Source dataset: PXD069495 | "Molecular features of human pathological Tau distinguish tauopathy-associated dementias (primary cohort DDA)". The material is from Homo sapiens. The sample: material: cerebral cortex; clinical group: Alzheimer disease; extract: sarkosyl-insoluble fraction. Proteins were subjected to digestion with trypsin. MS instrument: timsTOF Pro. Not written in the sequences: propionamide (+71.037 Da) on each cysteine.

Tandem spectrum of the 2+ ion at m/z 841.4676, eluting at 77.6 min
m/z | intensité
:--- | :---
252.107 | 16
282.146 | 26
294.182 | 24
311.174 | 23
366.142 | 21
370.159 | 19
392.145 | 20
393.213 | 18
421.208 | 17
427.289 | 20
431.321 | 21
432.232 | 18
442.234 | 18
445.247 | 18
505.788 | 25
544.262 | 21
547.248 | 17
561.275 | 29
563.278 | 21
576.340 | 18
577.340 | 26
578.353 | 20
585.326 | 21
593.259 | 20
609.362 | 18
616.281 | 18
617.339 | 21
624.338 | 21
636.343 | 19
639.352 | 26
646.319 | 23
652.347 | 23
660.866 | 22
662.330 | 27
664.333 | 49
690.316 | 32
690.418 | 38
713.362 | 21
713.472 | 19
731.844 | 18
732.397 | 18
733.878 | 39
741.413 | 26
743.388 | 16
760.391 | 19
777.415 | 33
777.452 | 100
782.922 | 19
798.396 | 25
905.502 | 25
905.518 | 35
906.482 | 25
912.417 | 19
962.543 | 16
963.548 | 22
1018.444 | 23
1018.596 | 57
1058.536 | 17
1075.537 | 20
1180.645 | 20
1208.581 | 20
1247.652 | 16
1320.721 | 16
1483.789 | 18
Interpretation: VVYSNTIQSIM[+15.9949]AIVK, probability 99%
Modifications: oxidation on M11; Calculated mass: 1680.9120 Da; Error: +5.1 ppm; Explained intensity: 37%; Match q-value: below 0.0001; Protein's organism: Homo sapiens; Stretches of unproven order: M11-K15
Ions assigned:
y5	577.34
y6	690.42
y7	777.45
y8	905.52
y9	1018.60
y11²⁺	617.34
y12	1320.72
y12²⁺	660.87
y13	1483.79
b5	563.28
b6	664.33
b7	777.42
y12-NH3²⁺	652.35
y13-NH3²⁺	733.88
y14-H2O²⁺	782.92
b6-H2O	646.32
b7-NH3	760.39
internal IM[+15.9949]AI	445.25